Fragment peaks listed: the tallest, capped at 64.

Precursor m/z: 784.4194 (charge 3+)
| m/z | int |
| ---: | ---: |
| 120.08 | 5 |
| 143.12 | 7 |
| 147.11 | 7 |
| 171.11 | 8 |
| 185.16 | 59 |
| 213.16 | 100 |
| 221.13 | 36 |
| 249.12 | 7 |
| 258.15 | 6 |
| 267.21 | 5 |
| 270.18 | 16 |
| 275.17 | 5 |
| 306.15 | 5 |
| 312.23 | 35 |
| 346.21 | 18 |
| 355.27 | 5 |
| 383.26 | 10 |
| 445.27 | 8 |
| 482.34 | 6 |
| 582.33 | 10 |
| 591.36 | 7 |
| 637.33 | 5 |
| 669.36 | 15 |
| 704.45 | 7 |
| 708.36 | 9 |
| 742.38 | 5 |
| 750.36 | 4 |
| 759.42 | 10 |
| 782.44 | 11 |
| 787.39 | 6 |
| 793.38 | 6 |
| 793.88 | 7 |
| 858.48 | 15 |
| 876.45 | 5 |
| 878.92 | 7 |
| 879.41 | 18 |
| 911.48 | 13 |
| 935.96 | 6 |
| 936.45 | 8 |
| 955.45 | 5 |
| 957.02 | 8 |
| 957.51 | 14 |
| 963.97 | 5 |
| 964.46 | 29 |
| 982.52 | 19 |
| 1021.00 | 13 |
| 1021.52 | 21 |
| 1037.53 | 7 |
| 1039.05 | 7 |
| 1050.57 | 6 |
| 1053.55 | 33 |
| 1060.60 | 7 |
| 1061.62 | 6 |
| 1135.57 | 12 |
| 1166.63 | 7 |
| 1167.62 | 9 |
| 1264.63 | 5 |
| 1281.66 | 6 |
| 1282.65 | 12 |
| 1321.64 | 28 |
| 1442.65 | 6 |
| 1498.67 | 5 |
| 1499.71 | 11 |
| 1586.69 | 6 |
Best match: VLVIGLGNSGC[Carbamidomethyl]DIAAELSHVAQK
Conf.: 99%
Theoretical neutral mass: 2350.2315 Da | Mass error: +2.1 ppm | Intensity explained: 54% | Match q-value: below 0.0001 | From protein: Flavin-containing monooxygenase 3 (Fmo3, P97501) | Residues: 187-209 | Species: Mus musculus | Observed mass: 2350.236 Da | Residues whose order the peaks leave open: V1-L2, G7-N8, S9-C11, D12-I13
Labelled peaks:
mz,ion
147.11,y1
275.17,y2
346.21,y3
445.27,y4
582.33,y5
669.36,y6
782.44,y7
911.48,y8
982.52,y9
1053.55,y10
1281.66,y12
793.38,y15(2+)
878.92,y17(2+)
963.97,y19(2+)
213.16,b2
312.23,b3
482.34,b5
1039.05,b21(2+)
258.15,y2-NH3
1264.63,y12-NH3
955.45,y19-NH3(2+)
185.16,a2
143.12,int IG-CO
171.11,int IG
270.18,int VIG
383.26,int LVIG
793.88,y15(2+)+i

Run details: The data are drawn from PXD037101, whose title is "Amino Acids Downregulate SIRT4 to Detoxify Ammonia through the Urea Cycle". Source organism: Mus musculus. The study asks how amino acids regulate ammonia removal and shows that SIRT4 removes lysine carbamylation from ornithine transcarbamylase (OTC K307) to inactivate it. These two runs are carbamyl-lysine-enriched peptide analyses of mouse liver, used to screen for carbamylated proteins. Recorded for this sample: material: liver; extract: carbamyl-lysine peptide immunoenrichment. The sample was digested using trypsin. Which instrument and fragmentation? Orbitrap Fusion Lumos and HCD.